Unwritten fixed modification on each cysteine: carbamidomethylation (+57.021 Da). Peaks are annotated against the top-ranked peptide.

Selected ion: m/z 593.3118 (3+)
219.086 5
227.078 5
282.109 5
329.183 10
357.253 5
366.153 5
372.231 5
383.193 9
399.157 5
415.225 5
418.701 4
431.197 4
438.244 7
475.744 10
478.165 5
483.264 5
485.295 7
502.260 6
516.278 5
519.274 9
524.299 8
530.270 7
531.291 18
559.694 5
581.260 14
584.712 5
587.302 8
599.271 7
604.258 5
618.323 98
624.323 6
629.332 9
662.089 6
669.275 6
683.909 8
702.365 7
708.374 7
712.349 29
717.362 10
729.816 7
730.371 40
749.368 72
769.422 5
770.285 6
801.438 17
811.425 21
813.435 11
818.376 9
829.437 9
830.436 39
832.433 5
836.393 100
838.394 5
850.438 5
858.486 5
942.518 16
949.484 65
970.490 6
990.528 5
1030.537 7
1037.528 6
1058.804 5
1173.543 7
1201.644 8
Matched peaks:
y5: 531.29
y6: 618.32
y7: 749.37
y8: 836.39
y8++: 418.70
y9: 949.48
b7: 730.37
b8: 829.44
b9: 942.52
y8-H2O: 818.38
y10-H2O: 1030.54
y12-NH3: 1201.64
b6-H2O: 599.27
b7-H2O: 712.35
b8-H2O: 811.43
a7: 702.37
a8: 801.44
parent-H2O+++: 587.30
Assignment: SLQ(deam)ETGIVLSMSDGIAR, about even

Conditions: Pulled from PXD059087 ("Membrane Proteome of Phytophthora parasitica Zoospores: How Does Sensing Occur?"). Source species: Phytophthora nicotianae. Recorded for this sample: material: zoospore flagella membrane fraction; time: zoospore stage; medium: V8 liquid medium, then 2% water agar for 7 days, zoospores released in water; extract: membrane-enriched (Mem-PER), SDS-PAGE gel band in-gel tryptic digest. Digestion protease: trypsin. The mass spectrometer used for acquisition was timsTOF Pro.